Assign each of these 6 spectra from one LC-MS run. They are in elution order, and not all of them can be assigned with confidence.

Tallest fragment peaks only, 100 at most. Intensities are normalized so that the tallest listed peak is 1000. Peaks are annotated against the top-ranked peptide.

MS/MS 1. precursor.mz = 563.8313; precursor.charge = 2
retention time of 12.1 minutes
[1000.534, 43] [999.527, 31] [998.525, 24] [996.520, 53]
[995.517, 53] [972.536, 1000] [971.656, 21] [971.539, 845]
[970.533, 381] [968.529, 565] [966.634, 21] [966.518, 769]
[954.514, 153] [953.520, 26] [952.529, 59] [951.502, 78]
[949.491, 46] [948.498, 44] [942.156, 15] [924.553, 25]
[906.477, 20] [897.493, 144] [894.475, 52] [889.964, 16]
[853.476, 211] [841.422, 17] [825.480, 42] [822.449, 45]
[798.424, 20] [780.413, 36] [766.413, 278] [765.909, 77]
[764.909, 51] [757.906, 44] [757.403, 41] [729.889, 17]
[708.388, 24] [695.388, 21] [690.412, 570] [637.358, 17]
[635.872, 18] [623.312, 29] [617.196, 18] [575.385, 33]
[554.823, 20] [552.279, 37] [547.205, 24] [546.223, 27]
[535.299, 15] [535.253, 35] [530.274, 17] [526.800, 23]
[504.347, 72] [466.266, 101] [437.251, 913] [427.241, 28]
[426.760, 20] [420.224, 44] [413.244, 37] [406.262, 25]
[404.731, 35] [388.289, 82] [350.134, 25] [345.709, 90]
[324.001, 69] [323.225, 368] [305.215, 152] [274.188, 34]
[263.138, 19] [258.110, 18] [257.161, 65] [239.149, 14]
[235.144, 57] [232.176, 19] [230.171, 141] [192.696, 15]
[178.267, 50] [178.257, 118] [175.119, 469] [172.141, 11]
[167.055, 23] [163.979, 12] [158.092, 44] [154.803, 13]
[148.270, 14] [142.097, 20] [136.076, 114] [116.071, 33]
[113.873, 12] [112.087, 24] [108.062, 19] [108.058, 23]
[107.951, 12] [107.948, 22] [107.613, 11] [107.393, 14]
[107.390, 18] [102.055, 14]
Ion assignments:
- 112.087: imm. R-NH3
- 136.076: imm. Y
- 158.092: y1-NH3
- 175.119: y1
- 257.161: y2-NH3
- 258.110: int(AAD)
- 274.188: y2
- 305.215: tag ion
- 345.709: b4^2
- 350.134: int(ADY)
- 420.224: y3-NH3
- 427.241: b5^2
- 437.251: y3
- 504.347: b2
- 535.253: y4-NH3
- 552.279: y4
- 554.823: precursor-H2O^2
- 575.385: b3
- 623.312: y5
- 690.412: b4
- 825.480: a5
- 853.476: b5
Interpretation: K[TMTpro]AADYVR
Confidence in the match: 30%
Other possibilities: [TMTpro]-KAADYVR - 10%
These differ only in where the modification sits.

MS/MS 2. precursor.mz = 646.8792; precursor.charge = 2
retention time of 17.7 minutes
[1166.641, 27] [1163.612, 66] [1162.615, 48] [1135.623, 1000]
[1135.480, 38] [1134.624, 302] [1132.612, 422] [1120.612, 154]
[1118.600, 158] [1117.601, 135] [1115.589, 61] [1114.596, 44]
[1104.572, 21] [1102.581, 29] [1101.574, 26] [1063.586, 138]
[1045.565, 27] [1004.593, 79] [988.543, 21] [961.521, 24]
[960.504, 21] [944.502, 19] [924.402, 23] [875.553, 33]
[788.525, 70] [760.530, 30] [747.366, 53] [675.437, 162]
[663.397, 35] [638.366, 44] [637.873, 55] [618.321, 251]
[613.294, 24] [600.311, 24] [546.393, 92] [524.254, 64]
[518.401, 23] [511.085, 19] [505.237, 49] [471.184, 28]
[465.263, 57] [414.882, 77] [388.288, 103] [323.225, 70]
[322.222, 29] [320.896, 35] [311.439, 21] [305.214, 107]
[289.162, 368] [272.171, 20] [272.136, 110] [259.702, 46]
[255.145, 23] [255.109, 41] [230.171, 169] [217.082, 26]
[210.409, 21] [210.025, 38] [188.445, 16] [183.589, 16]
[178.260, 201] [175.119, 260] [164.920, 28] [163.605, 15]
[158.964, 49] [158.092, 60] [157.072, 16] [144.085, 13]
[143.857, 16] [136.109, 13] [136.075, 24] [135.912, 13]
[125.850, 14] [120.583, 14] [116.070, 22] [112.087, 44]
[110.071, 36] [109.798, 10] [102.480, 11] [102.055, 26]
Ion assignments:
- 102.055: imm. E
- 112.087: imm. R-NH3
- 158.092: y1-NH3
- 175.119: y1
- 272.136: y2-NH3
- 289.162: y2
- 305.214: tag ion
- 505.237: y4
- 518.401: a2
- 546.393: b2
- 600.311: y5-H2O
- 618.321: y5
- 637.873: precursor-H2O^2
- 638.366: precursor-NH3^2
- 675.437: b3
- 747.366: y6
- 760.530: a4
- 788.525: b4
- 875.553: b5
- 1004.593: b6
Interpretation: K[TMTpro]LELSENR
Confidence in the match: 50%
Other possibilities: [TMTpro]-KLELSENR - 25%
These differ only in where the modification sits.

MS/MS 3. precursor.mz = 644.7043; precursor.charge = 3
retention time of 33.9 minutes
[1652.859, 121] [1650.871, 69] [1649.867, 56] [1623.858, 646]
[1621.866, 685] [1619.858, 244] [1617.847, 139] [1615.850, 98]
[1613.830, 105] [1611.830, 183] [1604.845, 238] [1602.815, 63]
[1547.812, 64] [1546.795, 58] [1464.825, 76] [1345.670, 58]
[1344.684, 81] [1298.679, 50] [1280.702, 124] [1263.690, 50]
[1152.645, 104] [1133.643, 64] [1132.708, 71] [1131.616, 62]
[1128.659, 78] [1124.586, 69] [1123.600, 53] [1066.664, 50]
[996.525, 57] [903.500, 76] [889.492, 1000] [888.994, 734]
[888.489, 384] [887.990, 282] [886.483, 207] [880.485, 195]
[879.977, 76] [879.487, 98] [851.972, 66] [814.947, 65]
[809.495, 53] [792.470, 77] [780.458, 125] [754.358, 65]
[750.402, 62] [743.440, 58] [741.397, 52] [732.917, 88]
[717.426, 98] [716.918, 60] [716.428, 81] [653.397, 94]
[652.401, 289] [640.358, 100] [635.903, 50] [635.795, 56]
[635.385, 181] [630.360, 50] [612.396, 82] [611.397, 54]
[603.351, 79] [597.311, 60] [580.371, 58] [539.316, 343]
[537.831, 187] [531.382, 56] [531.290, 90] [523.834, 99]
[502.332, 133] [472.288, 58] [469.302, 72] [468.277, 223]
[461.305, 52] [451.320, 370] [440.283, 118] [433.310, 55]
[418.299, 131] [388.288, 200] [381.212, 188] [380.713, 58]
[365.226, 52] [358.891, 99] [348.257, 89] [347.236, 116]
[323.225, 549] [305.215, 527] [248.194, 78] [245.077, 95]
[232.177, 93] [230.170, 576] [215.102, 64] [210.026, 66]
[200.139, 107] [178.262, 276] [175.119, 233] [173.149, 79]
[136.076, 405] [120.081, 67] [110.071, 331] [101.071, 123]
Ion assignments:
- 101.071: imm. Q
- 136.076: imm. Y
- 305.215: tag ion
- 433.310: y1-H2O
- 440.283: a1
- 451.320: y1
- 468.277: b1
- 539.316: b2
- 635.385: y2-H2O
- 640.358: b8^2
- 652.401: b3
- 653.397: y2
- 732.917: y9^2
- 741.397: b9^2
- 780.458: b4
- 792.470: y3-NH3
- 809.495: y3
- 1123.600: b7
- 1152.645: y6
- 1280.702: y7
- 1464.825: y9
Interpretation: [TMTpro]-YALQSQQRW[Oxidation]K[TMTpro]
Confidence in the match: 90%
Matched intensity: 23%
Bond coverage: 7 of 9
Source protein: 3-ketoacyl-CoA thiolase, mitochondrial (Acaa2, Q8BWT1)
Position in protein: 182-191
Taxon: Mus musculus

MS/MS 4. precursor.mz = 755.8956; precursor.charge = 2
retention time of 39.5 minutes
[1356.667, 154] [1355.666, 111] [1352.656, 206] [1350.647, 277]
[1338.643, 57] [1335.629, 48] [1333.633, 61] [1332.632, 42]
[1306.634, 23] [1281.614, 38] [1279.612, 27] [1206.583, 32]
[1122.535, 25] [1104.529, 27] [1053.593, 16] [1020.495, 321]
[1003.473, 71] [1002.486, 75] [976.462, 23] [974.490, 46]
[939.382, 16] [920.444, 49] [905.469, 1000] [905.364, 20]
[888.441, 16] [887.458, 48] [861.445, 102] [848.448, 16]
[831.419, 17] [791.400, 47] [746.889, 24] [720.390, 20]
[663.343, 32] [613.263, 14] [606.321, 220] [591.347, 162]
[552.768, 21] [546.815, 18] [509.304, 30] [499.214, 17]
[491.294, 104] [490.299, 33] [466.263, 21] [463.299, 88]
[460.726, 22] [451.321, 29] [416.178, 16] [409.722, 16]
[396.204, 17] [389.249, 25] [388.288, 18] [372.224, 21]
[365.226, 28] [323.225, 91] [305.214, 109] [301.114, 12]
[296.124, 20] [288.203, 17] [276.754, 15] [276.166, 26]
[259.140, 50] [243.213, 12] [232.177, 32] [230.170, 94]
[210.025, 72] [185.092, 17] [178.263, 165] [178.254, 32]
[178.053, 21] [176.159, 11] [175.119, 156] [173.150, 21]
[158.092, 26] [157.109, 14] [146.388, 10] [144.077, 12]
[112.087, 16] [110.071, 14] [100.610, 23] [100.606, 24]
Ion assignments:
- 112.087: imm. R-NH3
- 157.109: y1-H2O
- 158.092: y1-NH3
- 175.119: y1
- 259.140: y2-NH3
- 276.166: y2
- 301.114: int(N[Deamidated]GQ)
- 305.214: tag ion
- 372.224: y3-NH3
- 389.249: y3
- 416.178: int(GQET)
- 463.299: a1
- 490.299: y4
- 491.294: b1
- 591.347: y5
- 606.321: b2
- 663.343: b3
- 720.390: y6
- 746.889: precursor-H2O^2
- 791.400: b4
- 831.419: y7-NH3
- 848.448: y7
- 887.458: y8-H2O
- 888.441: y8-NH3
- 905.469: y8
- 920.444: b5
- 1002.486: y9-H2O
- 1003.473: b6-H2O
- 1020.495: y9
- 1104.529: b7-H2O
- 1122.535: b7
Interpretation: [TMTpro]-WN[Deamidated]GQETTLTR
Confidence in the match: 99%
Matched intensity: 56%
Bond coverage: 9 of 9
Source protein: Fatty acid-binding protein, heart (Fabp3, P11404)
Position in protein: 98-107
Taxon: Mus musculus

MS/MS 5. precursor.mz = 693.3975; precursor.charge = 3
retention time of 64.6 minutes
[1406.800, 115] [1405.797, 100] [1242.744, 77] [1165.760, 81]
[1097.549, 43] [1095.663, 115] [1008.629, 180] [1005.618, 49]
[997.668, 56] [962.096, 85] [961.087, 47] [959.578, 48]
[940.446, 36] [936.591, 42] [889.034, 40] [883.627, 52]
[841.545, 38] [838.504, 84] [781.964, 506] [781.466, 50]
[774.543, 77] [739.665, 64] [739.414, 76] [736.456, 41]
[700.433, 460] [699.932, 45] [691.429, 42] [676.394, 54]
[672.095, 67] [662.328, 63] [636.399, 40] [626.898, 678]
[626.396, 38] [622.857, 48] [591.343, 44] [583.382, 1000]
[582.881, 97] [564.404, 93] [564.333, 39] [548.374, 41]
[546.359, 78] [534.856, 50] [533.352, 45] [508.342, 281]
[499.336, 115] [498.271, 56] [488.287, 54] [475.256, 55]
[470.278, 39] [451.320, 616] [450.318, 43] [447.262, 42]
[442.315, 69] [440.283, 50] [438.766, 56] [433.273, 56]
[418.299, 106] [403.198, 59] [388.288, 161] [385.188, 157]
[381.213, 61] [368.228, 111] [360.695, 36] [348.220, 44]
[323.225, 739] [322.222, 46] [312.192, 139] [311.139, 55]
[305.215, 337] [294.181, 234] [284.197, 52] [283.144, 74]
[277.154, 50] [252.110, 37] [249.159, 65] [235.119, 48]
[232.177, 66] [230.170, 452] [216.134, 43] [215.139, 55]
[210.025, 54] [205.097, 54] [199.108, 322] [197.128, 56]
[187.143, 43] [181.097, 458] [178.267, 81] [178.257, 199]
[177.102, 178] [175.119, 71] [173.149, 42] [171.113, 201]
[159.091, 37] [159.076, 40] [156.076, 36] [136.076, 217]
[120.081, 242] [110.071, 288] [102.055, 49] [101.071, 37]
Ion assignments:
- 120.081: imm. F
- 136.076: imm. Y
- 177.102: a2
- 205.097: b2
- 294.181: int(PTI-H2O)
- 305.215: tag ion
- 312.192: int(PTI)
- 385.188: b4-H2O
- 403.198: b4
- 442.315: y2^2
- 451.320: y1
- 475.256: int(PTIY)
- 498.271: b5-H2O
- 499.336: y3^2
- 534.856: y4^2
- 583.382: y5^2
- 626.898: y6^2
- 691.429: y7-H2O^2
- 700.433: y7^2
- 781.964: y8^2
- 838.504: y9^2
- 883.627: y2
- 889.034: y10^2
- 997.668: y3
- 1165.760: y5
Interpretation: GFPTIYFSPANK[TMTpro]K[TMTpro]
Confidence in the match: 90%
Matched intensity: 44%
Bond coverage: 11 of 12
Source protein: Protein disulfide-isomerase A3 (Pdia3, P27773)
Position in protein: 449-461
Taxon: Mus musculus

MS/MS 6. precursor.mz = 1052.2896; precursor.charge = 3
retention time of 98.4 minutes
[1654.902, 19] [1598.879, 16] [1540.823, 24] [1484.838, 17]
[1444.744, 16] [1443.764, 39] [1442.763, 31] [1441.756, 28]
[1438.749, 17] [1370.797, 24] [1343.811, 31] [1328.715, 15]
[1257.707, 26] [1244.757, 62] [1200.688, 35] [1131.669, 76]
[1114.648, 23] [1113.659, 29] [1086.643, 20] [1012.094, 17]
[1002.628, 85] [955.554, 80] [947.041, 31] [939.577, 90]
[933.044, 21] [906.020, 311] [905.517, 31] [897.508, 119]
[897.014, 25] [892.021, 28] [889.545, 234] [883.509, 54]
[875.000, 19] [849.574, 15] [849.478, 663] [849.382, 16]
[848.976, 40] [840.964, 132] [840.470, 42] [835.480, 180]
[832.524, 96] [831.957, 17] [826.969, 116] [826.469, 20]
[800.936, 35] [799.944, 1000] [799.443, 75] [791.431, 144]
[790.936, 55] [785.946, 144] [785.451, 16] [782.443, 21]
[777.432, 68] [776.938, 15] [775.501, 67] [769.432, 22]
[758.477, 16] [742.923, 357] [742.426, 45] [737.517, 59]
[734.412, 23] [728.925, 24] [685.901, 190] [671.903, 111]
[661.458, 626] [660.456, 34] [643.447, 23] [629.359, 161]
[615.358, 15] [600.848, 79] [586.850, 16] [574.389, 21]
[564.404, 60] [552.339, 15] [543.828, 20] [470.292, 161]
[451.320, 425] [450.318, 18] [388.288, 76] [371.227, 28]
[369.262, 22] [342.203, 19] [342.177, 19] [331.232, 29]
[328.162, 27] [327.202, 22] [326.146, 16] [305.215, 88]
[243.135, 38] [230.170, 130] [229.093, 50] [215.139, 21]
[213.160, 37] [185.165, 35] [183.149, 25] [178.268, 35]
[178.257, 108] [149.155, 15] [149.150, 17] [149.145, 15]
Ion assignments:
- 185.165: int(VL-CO)
- 213.160: int(VL)
- 215.139: int(IE-CO)
- 229.093: int(NN)
- 243.135: int(IE)
- 305.215: tag ion
- 326.146: int(GGNP)
- 327.202: int(NVL)
- 328.162: int(NNV)
- 331.232: y3^2
- 342.177: int(LNN)
- 342.203: int(VIE)
- 369.262: b1^2
- 451.320: y1
- 470.292: b3^2
- 543.828: b4^2
- 564.404: y2
- 600.848: b5^2
- 629.359: b6^2
- 643.447: y3-H2O
- 661.458: y3
- 685.901: b7^2
- 734.412: b8-NH3^2
- 737.517: b1
- 742.923: b8^2
- 758.477: y4-NH3
- 775.501: y4
- 790.936: b9-H2O^2
- 791.431: b9-NH3^2
- 799.944: b9^2
- 832.524: y5
- 840.470: b10-H2O^2
- 840.964: b10-NH3^2
- 849.478: b10^2
- 889.545: y6
- 897.014: b11-H2O^2
- 897.508: b11-NH3^2
- 906.020: b11^2
- 939.577: b3
- 947.041: b12-NH3^2
- 955.554: b12^2
- 1002.628: y7
- 1012.094: b13^2
- 1086.643: b4
- 1113.659: y8-H2O
- 1114.648: y8-NH3
- 1131.669: y8
- 1200.688: b5
- 1244.757: y9
- 1257.707: b6
- 1370.797: b7
- 1484.838: b8
- 1598.879: b9
Interpretation: [TMTpro]-K[TMTpro]SDFNGLNNVLVIELGGNPLK[TMTpro] via the M+1 peak
Confidence in the match: 99%
Matched intensity: 76%
Bond coverage: 19 of 20
Source protein: Decorin (Dcn, P28654)
Position in protein: 162-182
Taxon: Mus musculus

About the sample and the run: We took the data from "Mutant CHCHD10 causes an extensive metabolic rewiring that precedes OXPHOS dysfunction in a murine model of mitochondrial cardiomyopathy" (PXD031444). The sample is from Mus musculus. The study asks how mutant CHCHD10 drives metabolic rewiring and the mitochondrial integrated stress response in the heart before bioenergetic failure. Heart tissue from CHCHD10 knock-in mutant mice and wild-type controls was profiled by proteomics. The sample: material: heart. Proteins were digested with trypsin. Instrument: Orbitrap Fusion Lumos; fragmentation: HCD.